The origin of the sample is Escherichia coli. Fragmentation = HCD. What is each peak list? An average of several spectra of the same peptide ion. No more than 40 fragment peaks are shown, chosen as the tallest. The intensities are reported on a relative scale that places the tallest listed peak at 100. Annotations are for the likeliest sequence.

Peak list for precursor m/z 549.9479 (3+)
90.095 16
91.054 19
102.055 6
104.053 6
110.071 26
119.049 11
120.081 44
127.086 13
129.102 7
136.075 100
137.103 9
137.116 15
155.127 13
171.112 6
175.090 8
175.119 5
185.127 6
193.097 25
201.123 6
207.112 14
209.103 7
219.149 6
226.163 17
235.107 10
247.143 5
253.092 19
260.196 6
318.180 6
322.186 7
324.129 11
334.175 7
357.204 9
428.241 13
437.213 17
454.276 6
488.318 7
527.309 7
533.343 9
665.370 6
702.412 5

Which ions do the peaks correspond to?
imm M	104.053
imm H	110.071
imm F	120.081
imm Y	136.075
y1-H2O+	137.116
y1+	155.127
int(VA)	171.112
b2+	185.127
int(IS)	201.123
int(SF-CO)	207.112
int(AH)	209.103
int(FV-CO)	219.149
y2+	226.163
int(SF)	235.107
int(FV)	247.143
int(HD)	253.092
int(FVA)	318.180
b3+	322.186
int(AHD)	324.129
int(SFV)	334.175
y3+	357.204
y4+	428.241
b4+	437.213
y5+	527.309

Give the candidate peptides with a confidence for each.
IAHDISSYSFVAMAK[Label:13C(6)15N(2)] (prob. 99%)

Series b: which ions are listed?
b2, b3 and b4.

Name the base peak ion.
m/z 136.075 is due to imm Y, that is, the immonium ion of tyrosine.

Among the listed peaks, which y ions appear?
y1, y2, y3, y4 and y5.